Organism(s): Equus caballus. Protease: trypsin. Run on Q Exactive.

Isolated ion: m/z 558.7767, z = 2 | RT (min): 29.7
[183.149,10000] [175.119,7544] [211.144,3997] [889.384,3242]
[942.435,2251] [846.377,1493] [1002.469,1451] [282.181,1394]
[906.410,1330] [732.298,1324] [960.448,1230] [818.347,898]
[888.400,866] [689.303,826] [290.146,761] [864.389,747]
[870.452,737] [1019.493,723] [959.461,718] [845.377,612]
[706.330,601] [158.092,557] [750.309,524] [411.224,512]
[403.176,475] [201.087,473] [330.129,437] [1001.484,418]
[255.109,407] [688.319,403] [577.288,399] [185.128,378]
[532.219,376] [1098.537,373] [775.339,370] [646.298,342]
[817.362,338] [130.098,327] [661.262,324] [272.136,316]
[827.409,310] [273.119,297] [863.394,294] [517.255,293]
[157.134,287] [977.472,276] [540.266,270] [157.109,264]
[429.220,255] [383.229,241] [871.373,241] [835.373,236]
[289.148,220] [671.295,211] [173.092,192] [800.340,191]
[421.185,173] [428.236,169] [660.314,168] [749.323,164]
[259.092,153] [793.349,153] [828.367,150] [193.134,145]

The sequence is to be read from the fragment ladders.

The precursor, m/z 558.7767 with charge state 2+, has neutral mass 1115.539 Da.

y-ion ladder, read starting at the C-terminus, from H2O plus a proton (19.018):
y1 175.119: +156.101 = R
y2 290.146: +115.027 = D
y4 577.288: +287.142 = a gap that may be M + R, or T + W (this step gives no order)
y5 706.330: +129.042 = E
y6 835.373: +129.043 = E
y7 906.410: +71.037 = A
y8 1019.493: +113.083 = L/I
From the last y ion to the whole peptide (MH+): 97.05 = P

b series from the N-terminal end, starting value H+ (1.007):
b2 211.144: +210.137 = a gap that may be L/I + P (this step gives no order)
b3 282.181: +71.037 = A
b4 411.224: +129.043 = E
b5 540.266: +129.042 = E
b7 827.409: +287.143 = a gap that may be M + R, or T + W (this step gives no order)
b8 942.435: +115.026 = D
Final b -> MH+ less water: 156.10 = R

Together the steps give PLAEE(287.143 Da)DR, with each open stretch written as its mass. Mass does not tell L from I, so L stands for either.

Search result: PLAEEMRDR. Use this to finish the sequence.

287.143 Da is MR, whose residues add up to 287.142.
Calculated mass 1115.539 Da; observed 1115.539 Da.

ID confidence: firm
Matched peaks: 157.109 is y1-H2O; 157.134 is internal LA-CO; 158.092 is y1-NH3; 173.092 is internal AE-CO; 175.119 is y1; 183.149 is a2; 185.128 is internal LA; 193.134 is b2-H2O; 201.087 is internal AE; 211.144 is b2; 259.092 is internal EE; 272.136 is y2-H2O; 273.119 is y2-NH3; 282.181 is b3; 289.148 is y4++; 290.146 is y2; 330.129 is internal AEE; 383.229 is a4; 403.176 is internal MRD; 411.224 is b4; 428.236 is y3-H2O; 429.220 is y3-NH3; 532.219 is internal EMRD; 540.266 is b5; 577.288 is y4; 688.319 is y5-H2O; 689.303 is y5-NH3; 706.330 is y5; 817.362 is y6-H2O; 818.347 is y6-NH3; 827.409 is b7; 835.373 is y6; 888.400 is y7-H2O; 889.384 is y7-NH3; 906.410 is y7; 942.435 is b8; 1001.484 is y8-H2O; 1002.469 is y8-NH3; 1019.493 is y8